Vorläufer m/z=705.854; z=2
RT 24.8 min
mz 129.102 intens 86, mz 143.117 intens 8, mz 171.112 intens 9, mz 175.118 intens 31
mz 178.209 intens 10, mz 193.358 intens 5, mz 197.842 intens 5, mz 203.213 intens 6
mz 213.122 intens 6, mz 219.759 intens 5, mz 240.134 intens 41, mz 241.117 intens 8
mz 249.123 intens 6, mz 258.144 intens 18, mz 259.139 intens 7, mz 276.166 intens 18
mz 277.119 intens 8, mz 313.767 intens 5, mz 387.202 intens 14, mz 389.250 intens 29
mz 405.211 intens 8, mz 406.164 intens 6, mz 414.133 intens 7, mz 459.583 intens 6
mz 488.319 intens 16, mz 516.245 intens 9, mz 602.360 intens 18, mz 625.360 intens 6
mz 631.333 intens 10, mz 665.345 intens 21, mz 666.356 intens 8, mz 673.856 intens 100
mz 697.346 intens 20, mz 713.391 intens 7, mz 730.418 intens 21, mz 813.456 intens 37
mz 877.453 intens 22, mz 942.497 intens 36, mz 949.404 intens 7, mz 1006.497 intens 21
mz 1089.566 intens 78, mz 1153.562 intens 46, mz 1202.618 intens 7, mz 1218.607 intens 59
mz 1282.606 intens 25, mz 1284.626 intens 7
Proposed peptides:
#1 KEFEM[Oxidation]QNVITR	almost certain, 99%
Modifications: oxidation on M5; Formula: C60H99N17O20S; Theoretical neutral mass: 1409.6973 Da; Intensity explained: 76%; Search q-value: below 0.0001
Fragment assignments: parent-CH4SO++ = 673.856, y9-CH4SO = 1089.566, y10-CH4SO = 1218.607, y9 = 1153.562, b2-H2O = 240.134, y7-CH4SO = 813.456, y8-CH4SO = 942.497, y1 = 175.118, y3 = 389.250, y10 = 1282.606, y7 = 877.453, y8 = 1006.497, y6 = 730.418, parent-NH3++ = 697.346, y2 = 276.166, b2 = 258.144, y5 = 602.360, y4 = 488.319, b3-H2O = 387.202, b4-H2O = 516.245, internal EF = 277.119, b2-NH3 = 241.117, b3 = 405.211, y6-NH3 = 713.391, y2-NH3 = 259.139, internal EF-CO = 249.123

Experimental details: Source organism: Flavobacterium johnsoniae UW101. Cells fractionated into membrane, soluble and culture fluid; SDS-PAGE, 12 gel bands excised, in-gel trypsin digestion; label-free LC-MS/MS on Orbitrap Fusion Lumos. Sample details: strain: UW101; extract: SDS-PAGE gel bands, trypsin digest. The digest was prepared with trypsin. The instrument in this experiment was Orbitrap Fusion Lumos.